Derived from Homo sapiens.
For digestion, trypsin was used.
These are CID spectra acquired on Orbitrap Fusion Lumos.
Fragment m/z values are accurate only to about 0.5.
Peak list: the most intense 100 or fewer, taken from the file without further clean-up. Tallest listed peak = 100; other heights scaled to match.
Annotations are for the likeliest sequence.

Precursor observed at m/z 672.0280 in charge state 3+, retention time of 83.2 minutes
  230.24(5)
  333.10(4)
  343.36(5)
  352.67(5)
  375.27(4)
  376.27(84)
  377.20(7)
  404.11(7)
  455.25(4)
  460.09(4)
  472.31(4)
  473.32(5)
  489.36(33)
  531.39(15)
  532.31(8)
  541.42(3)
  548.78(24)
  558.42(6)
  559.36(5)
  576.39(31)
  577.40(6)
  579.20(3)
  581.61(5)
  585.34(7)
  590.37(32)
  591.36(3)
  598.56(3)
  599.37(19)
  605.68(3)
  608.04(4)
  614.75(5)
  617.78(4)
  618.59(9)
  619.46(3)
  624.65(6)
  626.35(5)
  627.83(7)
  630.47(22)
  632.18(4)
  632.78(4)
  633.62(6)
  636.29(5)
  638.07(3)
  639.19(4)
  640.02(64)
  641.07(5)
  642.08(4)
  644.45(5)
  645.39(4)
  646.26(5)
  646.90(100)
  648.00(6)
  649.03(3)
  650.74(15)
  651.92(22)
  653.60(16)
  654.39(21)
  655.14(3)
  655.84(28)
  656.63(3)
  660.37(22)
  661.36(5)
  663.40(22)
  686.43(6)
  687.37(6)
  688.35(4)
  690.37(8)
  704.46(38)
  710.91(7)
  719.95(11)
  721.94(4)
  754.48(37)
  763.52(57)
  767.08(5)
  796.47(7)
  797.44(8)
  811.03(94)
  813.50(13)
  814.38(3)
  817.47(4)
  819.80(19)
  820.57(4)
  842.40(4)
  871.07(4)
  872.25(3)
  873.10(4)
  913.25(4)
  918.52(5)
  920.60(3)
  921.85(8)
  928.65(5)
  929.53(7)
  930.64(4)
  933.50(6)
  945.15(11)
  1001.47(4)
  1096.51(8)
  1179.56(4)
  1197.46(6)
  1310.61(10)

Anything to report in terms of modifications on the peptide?
Yes. The peptide carries the following: a TMT 6/10/11-plex tag on the N-terminus, oxidation on M2 and a TMT 6/10/11-plex tag on K13.

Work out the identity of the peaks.
- b9-H2O++, 646.90
- b12-H2O++, 811.03
- y1, 376.27
- b11++, 763.52
- y4, 704.46
- b11-H2O++, 754.48
- y2, 489.36
- b8-H2O++, 590.37
- y3, 576.39
- b9++, 655.84
- b7++, 548.78
- b8++, 599.37
- b12++, 819.80
- b10++, 719.95
- b9, 1310.61
- b7, 1096.51
- y1 13C, 377.20
- b8, 1197.46
- y3-H2O, 558.42
- y3 13C, 577.40
- y4-H2O, 686.43
- b6, 933.50
- y6, 918.52
- y5, 817.47
- y2-NH3, 472.31
- b8-H2O, 1179.56
- y7++, 541.42

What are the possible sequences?
1. [TMT6plex]-NM[Oxidation]EQANYTIQSLK[TMT6plex], probability 99%

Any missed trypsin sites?
None were missed.